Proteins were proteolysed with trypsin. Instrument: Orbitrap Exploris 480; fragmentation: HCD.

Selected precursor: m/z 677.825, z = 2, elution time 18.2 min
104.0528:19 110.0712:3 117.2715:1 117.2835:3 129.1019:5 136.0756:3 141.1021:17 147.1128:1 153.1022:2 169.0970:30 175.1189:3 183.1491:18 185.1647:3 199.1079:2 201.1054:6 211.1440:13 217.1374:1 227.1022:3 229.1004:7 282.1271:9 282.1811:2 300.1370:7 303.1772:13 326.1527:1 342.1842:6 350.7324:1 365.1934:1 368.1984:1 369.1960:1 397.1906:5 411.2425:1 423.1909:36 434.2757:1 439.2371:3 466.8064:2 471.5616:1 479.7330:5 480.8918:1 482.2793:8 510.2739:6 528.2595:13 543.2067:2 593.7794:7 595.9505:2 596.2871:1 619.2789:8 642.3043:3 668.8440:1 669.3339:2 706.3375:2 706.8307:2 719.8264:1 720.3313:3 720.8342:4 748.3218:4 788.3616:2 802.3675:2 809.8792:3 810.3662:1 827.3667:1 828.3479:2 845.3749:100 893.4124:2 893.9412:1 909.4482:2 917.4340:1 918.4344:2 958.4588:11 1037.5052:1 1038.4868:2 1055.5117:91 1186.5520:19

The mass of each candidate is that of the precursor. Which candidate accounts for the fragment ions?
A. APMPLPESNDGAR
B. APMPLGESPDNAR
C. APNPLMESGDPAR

(A)

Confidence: 0.99
Identified fragments: 175.12 (y(1)) | 303.18 (y(3)) | 619.28 (y(6)) | 748.32 (y(7)) | 845.37 (y(8)) | 423.19 (y(8)^2) | 958.46 (y(9)) | 479.73 (y(9)^2) | 1055.51 (y(10)) | 528.26 (y(10)^2) | 1186.55 (y(11)) | 593.78 (y(11)^2) | 642.30 (y(12)^2) | 169.10 (b(2)) | 300.14 (b(3)) | 397.19 (b(4)) | 510.27 (b(5)) | 827.37 (y(8)-H2O) | 828.35 (y(8)-NH3) | 1037.51 (y(10)-H2O) | 1038.49 (y(10)-NH3) | 282.13 (b(3)-H2O) | 141.10 (a(2)) | 369.20 (a(4)) | 482.28 (a(5)) | 183.15 (internal-PL-CO) | 199.11 (internal-PE-CO) | 201.11 (internal-PM-CO) | 211.14 (internal-PL) | 227.10 (internal-PE) | 229.10 (internal-PM) | 326.15 (internal-PMP) | 342.18 (internal-MPL) | 439.24 (internal-PMPL) | 543.21 (internal-PESND) | 104.05 (immonium M)